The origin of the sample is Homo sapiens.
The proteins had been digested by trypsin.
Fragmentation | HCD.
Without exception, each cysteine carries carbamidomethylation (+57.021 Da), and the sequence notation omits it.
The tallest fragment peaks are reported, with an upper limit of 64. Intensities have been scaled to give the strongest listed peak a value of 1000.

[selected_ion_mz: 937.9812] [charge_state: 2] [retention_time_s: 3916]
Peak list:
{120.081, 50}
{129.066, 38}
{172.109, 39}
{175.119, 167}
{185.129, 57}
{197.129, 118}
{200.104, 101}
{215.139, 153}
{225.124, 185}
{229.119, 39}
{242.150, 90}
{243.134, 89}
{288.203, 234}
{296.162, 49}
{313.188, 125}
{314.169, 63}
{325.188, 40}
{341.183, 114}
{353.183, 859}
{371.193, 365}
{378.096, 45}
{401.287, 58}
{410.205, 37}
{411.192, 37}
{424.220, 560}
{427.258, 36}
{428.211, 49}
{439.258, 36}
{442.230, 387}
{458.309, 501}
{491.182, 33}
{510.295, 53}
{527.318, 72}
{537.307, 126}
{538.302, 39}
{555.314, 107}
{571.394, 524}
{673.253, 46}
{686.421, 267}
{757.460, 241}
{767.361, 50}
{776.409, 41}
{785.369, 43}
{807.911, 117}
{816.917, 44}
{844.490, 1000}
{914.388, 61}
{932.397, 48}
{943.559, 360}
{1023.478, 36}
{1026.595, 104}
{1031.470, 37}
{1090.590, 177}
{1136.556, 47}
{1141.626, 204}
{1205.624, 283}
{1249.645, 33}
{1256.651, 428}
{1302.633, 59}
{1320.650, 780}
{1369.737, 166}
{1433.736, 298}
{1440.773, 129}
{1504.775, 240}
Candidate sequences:
#1 ELQALDDM[Oxidation]VSADIGILR, 0.99
Modifications: oxidation on M8
Calculated mass: 1873.9455 Da
Intensity explained: 92%
Residues whose order the peaks leave open: E1-L2
Annotated peaks: 172.109 internal-QA-CO; 175.119 y1+; 185.129 internal-AL; 200.104 internal-QA; 215.139 a2+; 225.124 b2-H2O+; 229.119 internal-LD; 242.150 internal-LQ; 243.134 b2+; 288.203 y2+; 313.188 internal-LQA; 353.183 b3-H2O+; 371.193 b3+; 378.096 internal-DDM[Oxidation]; 401.287 y3+; 424.220 b4-H2O+; 428.211 internal-QALD; 442.230 b4+; 458.309 y4+; 491.182 internal-LDDM[Oxidation]; 527.318 a5+; 537.307 b5-H2O+; 555.314 b5+; 571.394 y5+; 686.421 y6+; 757.460 y7+; 767.361 b7-H2O+; 785.369 b7+; 807.911 y15-H2O++; 816.917 y15++; 844.490 y8+; 914.388 b8-H2O+; 932.397 b8+; 943.559 y9+; 1026.595 y10-CH4SO+; 1031.470 b9+; 1090.590 y10+; 1141.626 y11-CH4SO+; 1205.624 y11+; 1256.651 y12-CH4SO+; 1302.633 y12-H2O+; 1320.650 y12+; 1369.737 y13-CH4SO+; 1433.736 y13+; 1440.773 y14-CH4SO+; 1504.775 y14+